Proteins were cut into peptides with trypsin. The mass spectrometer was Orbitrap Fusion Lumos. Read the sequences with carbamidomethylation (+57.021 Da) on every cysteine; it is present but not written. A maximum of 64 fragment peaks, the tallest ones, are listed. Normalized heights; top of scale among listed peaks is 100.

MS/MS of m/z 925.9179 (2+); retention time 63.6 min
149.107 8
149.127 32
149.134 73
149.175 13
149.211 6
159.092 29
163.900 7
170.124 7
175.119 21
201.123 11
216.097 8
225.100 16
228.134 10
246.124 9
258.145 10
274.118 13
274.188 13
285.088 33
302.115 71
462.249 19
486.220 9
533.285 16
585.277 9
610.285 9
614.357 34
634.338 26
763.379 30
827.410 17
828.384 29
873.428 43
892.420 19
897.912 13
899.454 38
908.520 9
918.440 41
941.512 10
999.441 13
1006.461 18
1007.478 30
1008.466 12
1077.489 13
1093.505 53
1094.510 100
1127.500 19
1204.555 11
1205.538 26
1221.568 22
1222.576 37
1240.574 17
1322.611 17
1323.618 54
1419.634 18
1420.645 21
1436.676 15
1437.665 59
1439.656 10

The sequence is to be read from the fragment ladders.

For precursor m/z 925.9179 and charge 2+: neutral mass 1849.821 Da.

Here is the y series, read from the C-terminus and starting from water plus a proton (19.018):
y1 175.119: +156.101 = R
y2 274.188: +99.069 = V
y4 462.249: +188.061 = a gap (could be G + M, or S + T, in either order)
y5 533.285: +71.036 = A
y6 634.338: +101.053 = T
y7 763.379: +129.041 = E
y8 892.420: +129.041 = E
y9 1006.461: +114.041 = N
y10 1093.505: +87.044 = S
y11 1221.568: +128.063 = Q
y12 1322.611: +101.043 = T
Whole peptide (MH+) minus the last y ion: 528.22 = an open gap

Result: <gap 528.22>TQSNEETA<gap 188.061>VR, incomplete where a mass is shown.

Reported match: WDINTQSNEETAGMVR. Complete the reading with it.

The gap of 528.22 is WDIN, calculated 528.233.
The gap of 188.061 is GM, calculated 188.062.
Whole peptide: calculated 1849.826 Da, measured 1849.821.

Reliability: secure
Peaks accounted for:
175.119 → y1
274.188 → y2
462.249 → y4
533.285 → y5
634.338 → y6
763.379 → y7
892.420 → y8
1006.461 → y9
1093.505 → y10
1221.568 → y11
1322.611 → y12
302.115 → b2
1419.634 → y13-NH3
274.118 → a2
159.092 → immonium W
1420.645 → y13-NH3 iso1